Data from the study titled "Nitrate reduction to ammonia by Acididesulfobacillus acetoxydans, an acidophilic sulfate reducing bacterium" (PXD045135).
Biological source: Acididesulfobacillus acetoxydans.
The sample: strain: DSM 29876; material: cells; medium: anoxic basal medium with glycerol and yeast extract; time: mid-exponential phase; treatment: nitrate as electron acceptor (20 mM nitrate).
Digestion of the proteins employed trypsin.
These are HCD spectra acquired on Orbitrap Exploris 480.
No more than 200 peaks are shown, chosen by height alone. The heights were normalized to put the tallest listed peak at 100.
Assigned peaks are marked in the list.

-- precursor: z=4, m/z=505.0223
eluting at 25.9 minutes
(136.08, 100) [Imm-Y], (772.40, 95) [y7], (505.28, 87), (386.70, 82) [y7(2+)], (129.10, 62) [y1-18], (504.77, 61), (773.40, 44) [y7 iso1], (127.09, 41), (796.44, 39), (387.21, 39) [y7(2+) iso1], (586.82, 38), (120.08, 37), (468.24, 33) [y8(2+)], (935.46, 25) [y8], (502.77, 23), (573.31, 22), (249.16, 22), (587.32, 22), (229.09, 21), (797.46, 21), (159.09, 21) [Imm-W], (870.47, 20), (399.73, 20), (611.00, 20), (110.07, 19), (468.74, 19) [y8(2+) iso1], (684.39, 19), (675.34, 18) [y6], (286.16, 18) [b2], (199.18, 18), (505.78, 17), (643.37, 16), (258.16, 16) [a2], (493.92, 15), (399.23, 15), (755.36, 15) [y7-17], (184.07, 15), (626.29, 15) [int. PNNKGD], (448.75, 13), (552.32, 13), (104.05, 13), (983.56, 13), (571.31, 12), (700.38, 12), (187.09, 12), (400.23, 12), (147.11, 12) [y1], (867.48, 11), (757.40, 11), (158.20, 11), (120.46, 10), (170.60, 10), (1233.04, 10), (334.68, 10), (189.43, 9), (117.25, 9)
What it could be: {"VWLKEAELLYPNNKGDK": "probable, 90%"}
Modified residues: none | Molecular formula: C93H145N23O27 | Calculated mass: 2016.0680 Da | Error: -3.9 ppm | Protein: PAPS reductase/FAD synthetase protein (DEACI_0021, A0A8S0Y4L5)